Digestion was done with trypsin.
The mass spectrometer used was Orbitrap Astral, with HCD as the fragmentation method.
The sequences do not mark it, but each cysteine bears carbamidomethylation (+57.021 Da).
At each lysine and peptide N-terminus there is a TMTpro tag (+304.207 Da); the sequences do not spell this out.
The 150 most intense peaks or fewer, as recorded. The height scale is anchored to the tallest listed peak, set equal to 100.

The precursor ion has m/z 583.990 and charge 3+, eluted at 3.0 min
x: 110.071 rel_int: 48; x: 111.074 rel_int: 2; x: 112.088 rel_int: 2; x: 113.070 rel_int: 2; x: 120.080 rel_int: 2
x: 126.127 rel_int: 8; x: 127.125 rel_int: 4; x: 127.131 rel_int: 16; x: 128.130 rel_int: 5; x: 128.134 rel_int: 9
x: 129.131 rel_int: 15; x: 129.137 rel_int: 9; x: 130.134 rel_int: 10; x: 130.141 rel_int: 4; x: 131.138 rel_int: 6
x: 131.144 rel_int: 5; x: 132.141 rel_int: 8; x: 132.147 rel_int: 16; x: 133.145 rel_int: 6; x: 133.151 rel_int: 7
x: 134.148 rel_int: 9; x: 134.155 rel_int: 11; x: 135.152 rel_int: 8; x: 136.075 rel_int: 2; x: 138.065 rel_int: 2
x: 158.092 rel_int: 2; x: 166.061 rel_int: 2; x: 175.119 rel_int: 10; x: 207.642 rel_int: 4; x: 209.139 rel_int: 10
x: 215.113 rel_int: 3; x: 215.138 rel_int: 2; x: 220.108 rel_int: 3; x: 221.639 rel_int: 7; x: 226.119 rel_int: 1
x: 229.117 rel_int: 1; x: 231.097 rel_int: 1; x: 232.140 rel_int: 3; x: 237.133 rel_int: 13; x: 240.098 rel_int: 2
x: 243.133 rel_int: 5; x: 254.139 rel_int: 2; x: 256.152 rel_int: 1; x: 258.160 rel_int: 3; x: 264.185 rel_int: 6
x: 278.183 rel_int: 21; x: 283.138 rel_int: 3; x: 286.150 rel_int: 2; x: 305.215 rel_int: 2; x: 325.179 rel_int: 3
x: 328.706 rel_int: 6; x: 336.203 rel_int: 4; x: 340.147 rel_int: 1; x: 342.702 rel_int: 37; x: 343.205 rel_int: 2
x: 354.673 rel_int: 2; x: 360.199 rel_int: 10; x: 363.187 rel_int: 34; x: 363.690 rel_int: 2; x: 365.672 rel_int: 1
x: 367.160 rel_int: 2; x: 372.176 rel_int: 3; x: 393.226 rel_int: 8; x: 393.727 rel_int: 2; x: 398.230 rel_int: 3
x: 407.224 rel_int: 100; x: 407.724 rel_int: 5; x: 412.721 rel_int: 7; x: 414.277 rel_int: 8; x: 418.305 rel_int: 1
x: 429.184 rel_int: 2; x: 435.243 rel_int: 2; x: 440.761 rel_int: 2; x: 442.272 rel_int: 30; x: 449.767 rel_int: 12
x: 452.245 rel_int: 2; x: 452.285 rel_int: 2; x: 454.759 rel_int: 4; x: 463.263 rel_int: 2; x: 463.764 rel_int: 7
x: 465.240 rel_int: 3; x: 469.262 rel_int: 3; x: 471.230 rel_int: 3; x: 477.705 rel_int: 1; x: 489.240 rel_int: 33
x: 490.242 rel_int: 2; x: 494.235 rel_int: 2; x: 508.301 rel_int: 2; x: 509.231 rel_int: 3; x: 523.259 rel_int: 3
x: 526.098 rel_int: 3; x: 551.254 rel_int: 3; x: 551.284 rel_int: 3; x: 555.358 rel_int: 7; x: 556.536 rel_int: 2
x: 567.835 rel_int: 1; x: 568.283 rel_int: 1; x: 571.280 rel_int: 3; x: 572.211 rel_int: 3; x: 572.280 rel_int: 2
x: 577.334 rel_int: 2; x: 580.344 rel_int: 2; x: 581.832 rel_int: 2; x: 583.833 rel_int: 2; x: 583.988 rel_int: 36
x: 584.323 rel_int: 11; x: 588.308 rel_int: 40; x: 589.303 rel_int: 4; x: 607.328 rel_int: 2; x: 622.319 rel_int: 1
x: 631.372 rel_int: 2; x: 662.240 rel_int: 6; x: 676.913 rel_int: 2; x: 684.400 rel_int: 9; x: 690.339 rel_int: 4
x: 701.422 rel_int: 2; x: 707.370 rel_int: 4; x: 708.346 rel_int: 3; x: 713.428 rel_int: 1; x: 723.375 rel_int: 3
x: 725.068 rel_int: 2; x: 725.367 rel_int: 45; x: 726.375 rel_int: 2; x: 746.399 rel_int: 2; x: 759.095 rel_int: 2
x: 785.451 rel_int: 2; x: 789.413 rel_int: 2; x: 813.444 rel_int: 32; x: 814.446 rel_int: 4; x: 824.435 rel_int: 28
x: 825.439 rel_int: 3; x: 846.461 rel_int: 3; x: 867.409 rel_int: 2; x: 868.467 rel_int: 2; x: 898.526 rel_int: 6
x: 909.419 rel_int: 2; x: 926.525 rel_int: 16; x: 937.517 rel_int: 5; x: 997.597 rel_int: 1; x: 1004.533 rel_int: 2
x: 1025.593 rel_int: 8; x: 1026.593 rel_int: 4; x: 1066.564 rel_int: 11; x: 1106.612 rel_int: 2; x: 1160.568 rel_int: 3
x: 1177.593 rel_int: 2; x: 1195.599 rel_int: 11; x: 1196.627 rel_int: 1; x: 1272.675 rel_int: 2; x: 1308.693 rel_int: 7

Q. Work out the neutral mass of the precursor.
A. 1748.948 Da, where the mass equals 3 times (m/z − 1.00728).

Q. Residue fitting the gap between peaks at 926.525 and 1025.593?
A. gap=99.068; residue=valine (V); residue mass=99.068

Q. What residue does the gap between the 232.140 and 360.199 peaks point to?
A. Observed difference: 128.059. Matching residue: glutamine (Q). Residue mass: 128.059.

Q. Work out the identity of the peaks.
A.
- 175.119: y1+ +R
- 232.140: y2+ +G
- 360.199: y3+ +Q
- 489.240: y4+ +E
- 588.308: y5+ +V
- 725.367: y6+ +H
- 363.187: y6++
- 824.435: y7+ +V
- 412.721: y7++
- 937.517: y8+ +I
- 469.262: y8++
- 1066.564: y9+ +E
- 1195.599: y10+ +E
- 1308.693: y11+ +L
- 442.272: b1+ +H
- 221.639: b1++
- 555.358: b2+ +L
- 278.183: b2++
- 684.400: b3+ +E
- 342.702: b3++
- 813.444: b4+ +E
- 407.224: b4++
- 926.525: b5+ +I
- 463.764: b5++
- 1025.593: b6+ +V
- 581.832: b7++ +H
- 631.372: b8++ +V
- 158.092: y1-NH3+
- 215.113: y2-NH3+
- 471.230: y4-H2O+
- 571.280: y5-NH3+
- 708.346: y6-NH3+
- 354.673: y6-NH3++
- 1177.593: y10-H2O+
- 589.303: y10-H2O++
- 454.759: b5-H2O++
- 414.277: a1+
- 785.451: a4+
- 898.526: a5+
- 997.597: a6+
- 583.988: parent+++
- 209.139: VH-CO internal
- 215.138: LE-CO internal
- 229.117: VE internal
- 237.133: VH internal
- 243.133: LE internal
- 336.203: VHV internal
- 372.176: LEE internal
- 494.235: HVEQ internal
- 110.071: Imm-H
- 305.215: intact tag
- 126.127: tag reporter
- 127.125: tag reporter
- 127.131: tag reporter
- 128.130: tag reporter
- 128.134: tag reporter
- 129.131: tag reporter
- 129.137: tag reporter
- 130.134: tag reporter
- 130.141: tag reporter
- 131.138: tag reporter
- 131.144: tag reporter
- 132.141: tag reporter
- 132.147: tag reporter
- 133.145: tag reporter
- 133.151: tag reporter
- 134.148: tag reporter
- 134.155: tag reporter
- 135.152: tag reporter
- 111.074: Imm-H isotope
- 343.205: b3++ isotope
- 363.690: y6++ isotope
- 407.724: b4++ isotope
- 490.242: y4+ isotope
- 572.280: y5-NH3+ isotope
- 584.323: parent+++ isotope
- 726.375: y6+ isotope
- 814.446: b4+ isotope
- 825.439: y7+ isotope
- 1026.593: b6+ isotope

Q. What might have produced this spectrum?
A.
- HLEEIVHVEQGR (confident, 99%)